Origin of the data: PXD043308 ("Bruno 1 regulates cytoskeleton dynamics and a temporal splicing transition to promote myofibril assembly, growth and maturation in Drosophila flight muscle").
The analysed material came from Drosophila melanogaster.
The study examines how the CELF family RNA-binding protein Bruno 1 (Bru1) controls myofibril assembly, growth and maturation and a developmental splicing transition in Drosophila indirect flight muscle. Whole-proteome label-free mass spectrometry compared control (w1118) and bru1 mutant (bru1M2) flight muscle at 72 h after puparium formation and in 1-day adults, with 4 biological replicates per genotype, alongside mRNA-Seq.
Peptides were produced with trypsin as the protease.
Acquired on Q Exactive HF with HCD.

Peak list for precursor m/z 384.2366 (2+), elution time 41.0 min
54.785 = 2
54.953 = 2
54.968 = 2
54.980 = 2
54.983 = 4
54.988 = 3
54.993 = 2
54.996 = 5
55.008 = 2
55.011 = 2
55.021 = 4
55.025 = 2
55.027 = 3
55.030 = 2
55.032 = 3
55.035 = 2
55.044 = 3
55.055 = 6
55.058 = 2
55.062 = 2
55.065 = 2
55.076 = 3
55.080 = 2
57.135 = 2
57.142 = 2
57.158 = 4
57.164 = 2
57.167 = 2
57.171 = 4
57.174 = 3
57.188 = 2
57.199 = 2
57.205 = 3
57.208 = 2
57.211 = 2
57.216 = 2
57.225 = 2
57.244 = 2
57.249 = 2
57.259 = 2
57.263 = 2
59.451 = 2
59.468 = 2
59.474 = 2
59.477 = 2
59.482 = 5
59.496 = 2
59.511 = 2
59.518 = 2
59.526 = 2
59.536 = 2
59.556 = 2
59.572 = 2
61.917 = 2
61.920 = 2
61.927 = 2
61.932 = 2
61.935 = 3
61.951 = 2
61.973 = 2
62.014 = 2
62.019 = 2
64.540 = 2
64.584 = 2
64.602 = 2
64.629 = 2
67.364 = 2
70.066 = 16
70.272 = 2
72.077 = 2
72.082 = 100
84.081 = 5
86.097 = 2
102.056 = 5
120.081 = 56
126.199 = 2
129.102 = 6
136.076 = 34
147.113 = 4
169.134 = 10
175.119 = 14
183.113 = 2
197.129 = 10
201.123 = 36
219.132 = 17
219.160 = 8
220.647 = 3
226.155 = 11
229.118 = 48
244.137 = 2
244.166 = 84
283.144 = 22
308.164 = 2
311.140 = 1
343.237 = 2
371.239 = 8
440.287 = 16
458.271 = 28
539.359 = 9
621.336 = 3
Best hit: VEVPVPK - about even
Neutral mass: 766.459 Da
Assignments: 72.082 is immonium V; 244.166 is y2; 229.118 is b2; 201.123 is a2; 440.287 is y4; 70.066 is immonium P; 226.155 is y2-H2O; 169.134 is VP-CO internal; 197.129 is VP internal; 539.359 is y5; 129.102 is y1-H2O; 102.056 is immonium E; 84.081 is immonium K-NH3; 147.113 is y1; 220.647 is y4(2+); 343.237 is y3